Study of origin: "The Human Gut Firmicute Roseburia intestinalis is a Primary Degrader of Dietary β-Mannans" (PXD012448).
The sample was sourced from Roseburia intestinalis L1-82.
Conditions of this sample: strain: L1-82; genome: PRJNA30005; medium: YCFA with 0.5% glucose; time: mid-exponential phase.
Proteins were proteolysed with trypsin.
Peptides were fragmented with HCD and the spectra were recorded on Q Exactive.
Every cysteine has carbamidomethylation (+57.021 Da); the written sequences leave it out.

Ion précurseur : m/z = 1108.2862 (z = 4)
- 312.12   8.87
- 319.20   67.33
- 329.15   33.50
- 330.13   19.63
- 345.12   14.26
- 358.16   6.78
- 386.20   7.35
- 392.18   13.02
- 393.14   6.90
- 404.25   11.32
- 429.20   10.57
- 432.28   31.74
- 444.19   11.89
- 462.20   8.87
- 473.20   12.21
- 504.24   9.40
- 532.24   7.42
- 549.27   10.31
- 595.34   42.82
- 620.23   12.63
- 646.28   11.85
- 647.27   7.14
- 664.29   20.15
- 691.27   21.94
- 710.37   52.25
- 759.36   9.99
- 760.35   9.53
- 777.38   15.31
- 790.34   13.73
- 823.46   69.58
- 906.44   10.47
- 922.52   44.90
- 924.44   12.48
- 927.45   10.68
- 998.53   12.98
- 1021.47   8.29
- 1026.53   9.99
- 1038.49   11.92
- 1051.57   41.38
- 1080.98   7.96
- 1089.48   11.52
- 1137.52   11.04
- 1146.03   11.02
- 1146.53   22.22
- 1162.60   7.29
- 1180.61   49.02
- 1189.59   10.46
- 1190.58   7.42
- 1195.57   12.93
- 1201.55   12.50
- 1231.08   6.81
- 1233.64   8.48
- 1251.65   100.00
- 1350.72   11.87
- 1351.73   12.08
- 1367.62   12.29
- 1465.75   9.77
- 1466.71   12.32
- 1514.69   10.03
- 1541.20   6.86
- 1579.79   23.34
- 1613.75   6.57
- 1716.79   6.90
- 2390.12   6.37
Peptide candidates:
#1 LGTNYDLFNYYGAEDADRVIVAM(+15.99)GSVNDVAEEVIDYLTAK [secure, 99%]
Calculated mass: 4429.0948 Da
Matched intensity: 81%
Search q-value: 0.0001
Protein: Pyruvate:ferredoxin oxidoreductase (nifJ, C7GD83)
Taxon: Roseburia intestinalis
Observed mass: 4429.116 Da
Assignments: 312.12 is int(AEE-H2O); 319.20 is y3; 329.15 is int(VND); 330.13 is int(AEE); 358.16 is int(EEV); 386.20 is b4; 392.18 is int(YDL); 393.14 is int(NYD); 429.20 is int(VAEE); 432.28 is y4; 532.24 is b5-NH3; 549.27 is b5; 595.34 is y5; 646.28 is b6-H2O; 664.29 is b6; 710.37 is y6; 759.36 is b7-H2O; 760.35 is b7-NH3; 777.38 is b7; 823.46 is y7; 906.44 is b8-H2O; 922.52 is y8; 924.44 is b8; 1021.47 is b9-NH3; 1038.49 is b9; 1051.57 is y9; 1080.98 is b19-NH3++; 1089.48 is b19++; 1137.52 is b20-NH3++; 1146.03 is b20++; 1146.53 is b20++ M+1; 1162.60 is y10-H2O; 1180.61 is y10; 1195.57 is b21++; 1201.55 is b10; 1231.08 is b22++; 1233.64 is y11-H2O; 1251.65 is y11; 1350.72 is y12; 1351.73 is y12 M+1; 1367.62 is b25-H2O++; 1465.75 is y13; 1579.79 is y14; 2390.12 is b21